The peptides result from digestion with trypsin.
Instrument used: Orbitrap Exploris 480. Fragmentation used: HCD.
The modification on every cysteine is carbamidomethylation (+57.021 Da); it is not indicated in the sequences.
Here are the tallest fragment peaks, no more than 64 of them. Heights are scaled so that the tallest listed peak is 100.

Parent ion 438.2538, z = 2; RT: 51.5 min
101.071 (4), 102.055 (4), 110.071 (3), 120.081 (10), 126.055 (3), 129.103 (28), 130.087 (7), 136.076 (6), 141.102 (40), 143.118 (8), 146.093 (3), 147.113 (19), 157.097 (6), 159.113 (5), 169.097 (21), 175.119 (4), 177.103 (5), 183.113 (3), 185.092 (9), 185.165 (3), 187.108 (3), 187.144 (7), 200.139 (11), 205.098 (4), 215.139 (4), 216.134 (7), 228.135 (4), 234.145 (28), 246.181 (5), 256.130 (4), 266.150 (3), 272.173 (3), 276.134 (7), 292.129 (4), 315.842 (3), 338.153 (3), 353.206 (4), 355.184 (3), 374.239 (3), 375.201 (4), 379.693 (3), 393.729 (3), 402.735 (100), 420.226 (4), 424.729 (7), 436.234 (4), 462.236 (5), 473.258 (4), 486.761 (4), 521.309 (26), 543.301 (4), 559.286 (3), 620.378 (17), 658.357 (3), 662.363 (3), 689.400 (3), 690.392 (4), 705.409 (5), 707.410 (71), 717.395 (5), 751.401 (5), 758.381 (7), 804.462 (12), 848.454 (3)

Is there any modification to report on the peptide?
No, none to report.

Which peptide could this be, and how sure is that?
* APSVFQVK (0.99)

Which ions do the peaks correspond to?
101.07 (Q immonium), 120.08 (F immonium), 129.10 (y1-H2O), 130.09 (y1-NH3), 141.10 (a2), 147.11 (y1), 157.10 (internal PS-CO), 159.11 (internal SV-CO), 169.10 (b2), 185.09 (internal PS), 187.11 (internal SV), 228.14 (a3), 246.18 (y2), 256.13 (b3), 276.13 (internal FQ), 374.24 (y3), 375.20 (internal VFQ), 393.73 (y7-H2O++), 402.74 (y7++), 462.24 (internal SVFQ), 521.31 (y4), 559.29 (internal PSVFQ), 620.38 (y5), 658.36 (internal PSVFQV), 689.40 (y6-H2O), 707.41 (y6), 804.46 (y7)

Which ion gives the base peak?
The peak at m/z 402.735 is y7++: the last 7 residues (PSVFQVK), charge 2+.

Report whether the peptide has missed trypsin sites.
None present.